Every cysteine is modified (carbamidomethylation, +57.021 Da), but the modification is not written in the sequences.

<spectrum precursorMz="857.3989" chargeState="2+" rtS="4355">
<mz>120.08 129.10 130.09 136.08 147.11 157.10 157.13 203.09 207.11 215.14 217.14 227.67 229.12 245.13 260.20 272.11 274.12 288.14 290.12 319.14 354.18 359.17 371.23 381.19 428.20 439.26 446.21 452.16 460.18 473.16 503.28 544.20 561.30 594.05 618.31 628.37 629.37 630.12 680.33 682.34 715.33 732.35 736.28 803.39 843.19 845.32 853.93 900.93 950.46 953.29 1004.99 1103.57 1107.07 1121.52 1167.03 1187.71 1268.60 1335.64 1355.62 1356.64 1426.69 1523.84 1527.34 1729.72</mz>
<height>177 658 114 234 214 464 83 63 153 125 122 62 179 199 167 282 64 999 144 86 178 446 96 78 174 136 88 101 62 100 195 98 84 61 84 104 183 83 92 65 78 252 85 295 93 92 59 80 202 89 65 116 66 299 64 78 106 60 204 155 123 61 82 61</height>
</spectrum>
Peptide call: [Carbamyl]-IMASFGNFANDNEIK
Probability correct: 0.99
Mods: carbamylation on the N-terminus
Error: +0.2 ppm
Source protein: Huntingtin (HTT, P42858)
Position in protein: 235-249
Species: Homo sapiens
Order not fixed by the main ion series: G6-N7, N12-E13
Ions assigned: 120.08 imm F, 129.10 a1, 130.09 y1-NH3, 147.11 y1, 157.10 b1, 203.09 int. MA, 260.20 y2, 272.11 int. MAS-H2O, 288.14 b2, 290.12 int. MAS, 319.14 int. FGN, 359.17 b3, 371.23 y3-H2O, 428.20 b4-H2O, 446.21 b4, 473.16 int. NDNE, 503.28 y4, 618.31 y5, 715.33 y6-NH3, 732.35 y6, 803.39 y7, 950.46 y8, 1121.52 y10, 1268.60 y11, 1355.62 y12

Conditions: The origin of the sample is Homo sapiens. Enzyme: trypsin. Peptides were fragmented with HCD.